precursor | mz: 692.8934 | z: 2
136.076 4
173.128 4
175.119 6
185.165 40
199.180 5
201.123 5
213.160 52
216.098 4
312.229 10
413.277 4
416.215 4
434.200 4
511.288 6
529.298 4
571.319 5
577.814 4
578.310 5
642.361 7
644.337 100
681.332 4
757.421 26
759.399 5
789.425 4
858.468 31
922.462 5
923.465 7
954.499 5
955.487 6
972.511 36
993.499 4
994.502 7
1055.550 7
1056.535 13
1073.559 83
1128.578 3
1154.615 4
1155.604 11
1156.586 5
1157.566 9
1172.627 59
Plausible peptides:
  VIVTNTLPLSGDR (99%)
PTMs: none | Intensity explained: 86% | Source protein: Ribose-phosphate pyrophosphokinase (prs, A0A0D8FVT9) | Protein positions: 274-286 | Species: Ferrimicrobium acidiphilum | Measured neutral mass: 1383.772 Da
Fragment annotation: 175.12 [y1] | 434.20 [y4] | 644.34 [y6] | 757.42 [y7] | 858.47 [y8] | 972.51 [y9] | 1073.56 [y10] | 1172.63 [y11] | 213.16 [b2] | 312.23 [b3] | 413.28 [b4] | 954.50 [y9-H2O] | 955.49 [y9-NH3] | 1055.55 [y10-H2O] | 1056.54 [y10-NH3] | 1154.62 [y11-H2O] | 1155.60 [y11-NH3] | 577.81 [y11-H2O^2+] | 578.31 [y11-NH3^2+] | 185.17 [a2] | 173.13 [internal VT-CO] | 201.12 [internal VT] | 216.10 [internal TN] | 416.22 [internal VTNT]

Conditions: Species: Ferrimicrobium acidiphilum DSM 19497. Experimental condition: strain: DSM 19497; material: cells. The peptides result from digestion with trypsin. The peptide ions were fragmented by HCD; the mass spectrometer was Orbitrap Fusion.